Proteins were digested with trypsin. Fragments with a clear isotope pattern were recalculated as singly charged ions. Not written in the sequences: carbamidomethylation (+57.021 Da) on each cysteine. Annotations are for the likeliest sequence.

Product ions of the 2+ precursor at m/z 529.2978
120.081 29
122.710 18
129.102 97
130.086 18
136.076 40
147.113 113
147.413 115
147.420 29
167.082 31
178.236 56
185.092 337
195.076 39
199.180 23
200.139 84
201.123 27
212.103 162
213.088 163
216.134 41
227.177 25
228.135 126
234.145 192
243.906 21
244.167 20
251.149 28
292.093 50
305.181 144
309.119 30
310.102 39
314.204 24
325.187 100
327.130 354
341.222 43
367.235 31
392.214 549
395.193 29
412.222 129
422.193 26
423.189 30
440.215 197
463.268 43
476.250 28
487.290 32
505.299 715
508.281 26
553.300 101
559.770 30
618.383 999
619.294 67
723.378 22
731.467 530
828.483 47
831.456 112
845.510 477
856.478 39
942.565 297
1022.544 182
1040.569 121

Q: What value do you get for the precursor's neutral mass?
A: 1056.581 Da, where the mass equals 2 times (m/z − 1.00728).

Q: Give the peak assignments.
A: [(147.113, "y1 +K"), (234.145, "y2 +S"), (305.181, "y3 +A"), (392.214, "y4 +S"), (505.299, "y5 +L"), (618.383, "y6 +L"), (731.467, "y7 +L"), (845.510, "y8 +N"), (942.565, "y9 +P"), (213.088, "b2 +DP"), (327.130, "b3 +N"), (440.215, "b4 +L"), (553.300, "b5 +L"), (129.102, "y1-H2O"), (130.086, "y1-NH3"), (216.134, "y2-H2O"), (487.290, "y5-H2O"), (828.483, "y8-NH3"), (463.268, "y9-NH3++"), (195.076, "b2-H2O"), (309.119, "b3-H2O"), (310.102, "b3-NH3"), (423.189, "b4-NH3"), (185.092, "a2"), (412.222, "a4"), (199.180, "internal LL-CO"), (200.139, "internal NL-CO"), (201.123, "internal LS"), (212.103, "internal PN"), (227.177, "internal LL"), (228.135, "internal NL"), (325.187, "internal PNL")]

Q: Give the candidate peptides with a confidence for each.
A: DPNLLLSASK, probability 99%

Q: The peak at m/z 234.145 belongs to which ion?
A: The signal at m/z 234.145 is annotated y2: the last 2 residues (SK), charge 1+.

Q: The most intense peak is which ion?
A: The peak at m/z 618.383 is y6: the last 6 residues (LLSASK), charge 1+.